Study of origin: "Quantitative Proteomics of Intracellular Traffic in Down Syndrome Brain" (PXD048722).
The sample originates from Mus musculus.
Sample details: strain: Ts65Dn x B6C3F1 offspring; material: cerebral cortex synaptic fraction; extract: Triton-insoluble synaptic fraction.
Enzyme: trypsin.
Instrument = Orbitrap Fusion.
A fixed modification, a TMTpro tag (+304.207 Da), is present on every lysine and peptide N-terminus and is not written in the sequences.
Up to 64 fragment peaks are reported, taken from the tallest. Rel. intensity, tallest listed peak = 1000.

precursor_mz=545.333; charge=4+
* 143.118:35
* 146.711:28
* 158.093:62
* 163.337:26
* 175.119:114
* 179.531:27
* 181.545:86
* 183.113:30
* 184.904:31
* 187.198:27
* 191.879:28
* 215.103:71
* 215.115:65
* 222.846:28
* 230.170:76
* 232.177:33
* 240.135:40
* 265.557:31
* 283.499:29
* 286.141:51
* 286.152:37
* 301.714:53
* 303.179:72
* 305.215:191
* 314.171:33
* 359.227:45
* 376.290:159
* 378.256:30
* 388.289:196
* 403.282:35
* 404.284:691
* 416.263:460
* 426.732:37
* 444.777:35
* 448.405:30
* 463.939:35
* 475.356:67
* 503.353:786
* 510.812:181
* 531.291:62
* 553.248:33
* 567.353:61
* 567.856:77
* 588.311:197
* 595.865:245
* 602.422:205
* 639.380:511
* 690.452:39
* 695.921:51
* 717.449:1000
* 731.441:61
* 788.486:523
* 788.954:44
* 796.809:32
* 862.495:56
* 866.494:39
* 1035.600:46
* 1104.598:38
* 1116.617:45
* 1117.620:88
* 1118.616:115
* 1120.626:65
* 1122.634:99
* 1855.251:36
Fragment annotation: 175.119 [y1 +R], 303.179 [y3 +AG], 416.263 [y4 +L], 531.291 [y5 +D], 588.311 [y6 +G], 510.812 [y7++ +K], 567.353 [y8++ +L], 595.865 [y9++ +G], 639.380 [y10++ +S], 695.921 [y11++ +L], 731.441 [y12++ +A], 788.954 [y13++ +D], 404.284 [b1 +V], 503.353 [b2 +V], 602.422 [b3 +V], 717.449 [b4 +D], 788.486 [b5 +A], 158.093 [y1-NH3], 215.115 [y2-NH3], 286.152 [y3-NH3], 376.290 [a1], 475.356 [a2], 215.103 [internal VD], 286.141 [internal VDA], 314.171 [internal VVD], 690.452 [internal SGLK], 305.215 [intact tag], 567.856 [y8++ 13C]
Candidate: VVVDALSGLKGDLAGR, 99%
PTMs: only the fixed ones
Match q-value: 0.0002
Organism: Mus musculus
Observed mass: 2177.303 Da
Order taken from the database: A14-G15